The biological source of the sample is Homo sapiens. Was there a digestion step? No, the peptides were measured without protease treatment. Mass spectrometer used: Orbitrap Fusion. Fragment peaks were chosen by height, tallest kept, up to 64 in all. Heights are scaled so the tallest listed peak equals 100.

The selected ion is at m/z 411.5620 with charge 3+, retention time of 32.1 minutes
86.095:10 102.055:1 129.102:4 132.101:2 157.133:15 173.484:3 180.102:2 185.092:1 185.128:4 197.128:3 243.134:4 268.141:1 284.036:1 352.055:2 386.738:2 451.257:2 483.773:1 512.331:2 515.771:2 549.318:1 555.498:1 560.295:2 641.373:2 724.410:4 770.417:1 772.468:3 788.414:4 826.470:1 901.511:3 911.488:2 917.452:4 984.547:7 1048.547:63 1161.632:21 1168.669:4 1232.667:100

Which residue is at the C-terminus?
Leucine or isoleucine (L/I)

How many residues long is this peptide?
Residues: 10.

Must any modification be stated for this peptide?
Yes, it bears oxidation on M3.

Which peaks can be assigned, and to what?
L/I immonium 86.095
E immonium 102.055
y1 132.101
a2 157.133
b2 185.128
y2-H2O 243.134
y6++ 386.738
y7++ 451.257
QRVK internal 512.331
y8-H2O++ 515.771
y6 772.468
y7 901.511
y8-CH4SO 984.547
y8 1048.547
y9 1161.632
precursor 1232.667

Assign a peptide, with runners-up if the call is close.
ALM(+15.99)EQRVKEL 0.99

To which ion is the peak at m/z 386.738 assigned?
The ion at m/z 386.738 is y6++, corresponding to the last 6 residues (QRVKEL), charge 2+.

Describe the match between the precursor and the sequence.
The deviation from the calculated m/z of 411.5604 is +3.8 ppm.

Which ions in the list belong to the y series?
y1, y6, y7, y8 and y9.